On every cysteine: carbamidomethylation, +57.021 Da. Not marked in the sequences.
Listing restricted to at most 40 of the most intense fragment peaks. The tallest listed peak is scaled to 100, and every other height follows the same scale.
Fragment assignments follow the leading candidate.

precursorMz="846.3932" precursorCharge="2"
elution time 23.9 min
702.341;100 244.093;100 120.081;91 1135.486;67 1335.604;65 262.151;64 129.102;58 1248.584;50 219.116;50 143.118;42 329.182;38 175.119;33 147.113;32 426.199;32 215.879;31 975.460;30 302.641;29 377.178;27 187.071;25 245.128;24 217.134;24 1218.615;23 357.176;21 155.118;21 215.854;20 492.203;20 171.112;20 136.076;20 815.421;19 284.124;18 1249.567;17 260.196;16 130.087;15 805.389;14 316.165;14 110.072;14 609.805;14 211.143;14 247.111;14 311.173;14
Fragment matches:
| m/z | ion |
|---|---|
| 702.341 | y6 |
| 244.093 | b3 |
| 1135.486 | y9 |
| 1335.604 | y11 |
| 262.151 | y2 |
| 143.118 | GI-CO internal |
| 329.182 | a4 |
| 175.119 | y1 |
| 426.199 | b5-H2O |
| 975.460 | y8 |
| 377.178 | y3 |
| 187.071 | b2 |
| 357.176 | b4 |
| 492.203 | y4 |
| 171.112 | GI internal |
| 815.421 | y7 |
| 211.143 | LP internal |
Ranking: {"DAGISICCLPIDDSR": 0.99}
Theoretical neutral mass: 1690.7655 Da
Explained intensity: 54%
Taxon: Brachypodium distachyon
Precursor neutral mass: 1690.772 Da
Order taken from the database: D1-A2, S5-I6, P10-I11

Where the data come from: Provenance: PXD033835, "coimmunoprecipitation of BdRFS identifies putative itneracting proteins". The origin of the sample is Brachypodium distachyon. Sample conditions: material: leaf; health: healthy; extract: co-immunoprecipitation eluate, in-gel trypsin digest. The proteins had been digested by trypsin. Acquired on Q Exactive HF with HCD.